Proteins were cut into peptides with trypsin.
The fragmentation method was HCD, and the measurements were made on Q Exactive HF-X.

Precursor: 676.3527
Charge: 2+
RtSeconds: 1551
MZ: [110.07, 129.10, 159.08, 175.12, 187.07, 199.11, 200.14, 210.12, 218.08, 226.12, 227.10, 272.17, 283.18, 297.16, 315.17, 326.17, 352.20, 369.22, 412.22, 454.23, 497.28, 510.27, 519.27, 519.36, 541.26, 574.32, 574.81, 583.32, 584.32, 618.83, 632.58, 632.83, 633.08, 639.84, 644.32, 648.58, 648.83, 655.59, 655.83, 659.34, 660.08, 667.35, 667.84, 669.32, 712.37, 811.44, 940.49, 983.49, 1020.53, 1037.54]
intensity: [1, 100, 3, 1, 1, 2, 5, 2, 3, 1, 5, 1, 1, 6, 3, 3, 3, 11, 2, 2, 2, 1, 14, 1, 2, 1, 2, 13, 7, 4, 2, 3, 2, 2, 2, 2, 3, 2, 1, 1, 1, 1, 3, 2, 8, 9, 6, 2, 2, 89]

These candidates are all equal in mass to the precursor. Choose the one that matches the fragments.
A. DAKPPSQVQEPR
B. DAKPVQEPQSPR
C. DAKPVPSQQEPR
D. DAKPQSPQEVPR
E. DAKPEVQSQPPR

E

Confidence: 99%
Fragment ions: y9 = 1037.54 | y9^2+ = 519.27 | y10^2+ = 583.32 | y3 = 369.22 | y7 = 811.44 | y6 = 712.37 | y5 = 584.32 | y8 = 940.49 | b3-H2O = 297.16 | internal AK = 200.14 | internal PE = 227.10 | y11^2+ = 618.83 | b3 = 315.17 | y3-NH3 = 352.20 | a2 = 159.08 | internal PEV = 326.17 | p-NH3^2+ = 667.84 | internal PE-CO = 199.11 | y4 = 497.28 | b5 = 541.26 | internal PEVQSQ = 669.32 | internal PEVQ = 454.23 | b9 = 983.49 | b4 = 412.22 | y10-NH3^2+ = 574.81 | y9-H2O^2+ = 510.27 | b2 = 187.07 | y10-H2O^2+ = 574.32 | y1 = 175.12 | internal QP = 226.12 | p-H2O^2+ = 667.35 | y2 = 272.17